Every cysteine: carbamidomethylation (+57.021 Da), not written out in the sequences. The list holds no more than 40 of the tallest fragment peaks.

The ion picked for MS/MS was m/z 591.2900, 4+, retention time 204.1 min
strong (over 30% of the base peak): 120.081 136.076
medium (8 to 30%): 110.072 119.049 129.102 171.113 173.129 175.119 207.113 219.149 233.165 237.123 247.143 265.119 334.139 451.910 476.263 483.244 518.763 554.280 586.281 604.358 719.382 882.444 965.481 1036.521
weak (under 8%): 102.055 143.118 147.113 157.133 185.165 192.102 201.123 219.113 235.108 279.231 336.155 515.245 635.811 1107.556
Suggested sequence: VFIGEFAYTYAAM[Oxidation]YDKGPFR - 0.90
Modified residues: oxidation on M13
Molecular formula: C113H156N24O30S
Calculated monoisotopic mass: 2361.1140 Da
Cleavages seen: 8 of 19
Source protein: NAD(P)H dehydrogenase [quinone] 1 (NQO1, P15559)
Residues: 120-139
Species: Homo sapiens
Stretches of unproven order: V1-F2, I3-Y10, G17-F19
Annotation: 102.055 -> immonium E, 120.081 -> immonium F, 136.076 -> immonium Y, 143.118 -> int(IG-CO), 171.113 -> int(IG), 175.119 -> y1+, 207.113 -> int(AY-CO), 219.113 -> int(FA), 219.149 -> a2+, 235.108 -> int(AY), 237.123 -> int(YT-CO), 247.143 -> b2+, 265.119 -> int(YT), 334.139 -> int(GEF), 336.155 -> int(AYT), 476.263 -> y4+, 483.244 -> y8-CH4SO++, 515.245 -> y8++, 554.280 -> y10-CH4SO++, 586.281 -> y10++, 604.358 -> y5+, 719.382 -> y6+, 882.444 -> y7+, 965.481 -> y8-CH4SO+, 1036.521 -> y9-CH4SO+, 1107.556 -> y10-CH4SO+

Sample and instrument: Derived from Homo sapiens. Cells stimulated with interleukin 1-beta, fractionated into cytoplasmic protein fraction, digested for bottom-up proteomics; data-dependent acquisition on a Q Exactive orbitrap, MaxQuant label-free quantification. Sample details: material: primary fibroblasts; treatment: interleukin 1-beta; extract: cytoplasmic fraction; method: Q Exactive, data-dependent, label-free. The protease used was trypsin. Fragmentation was done with HCD.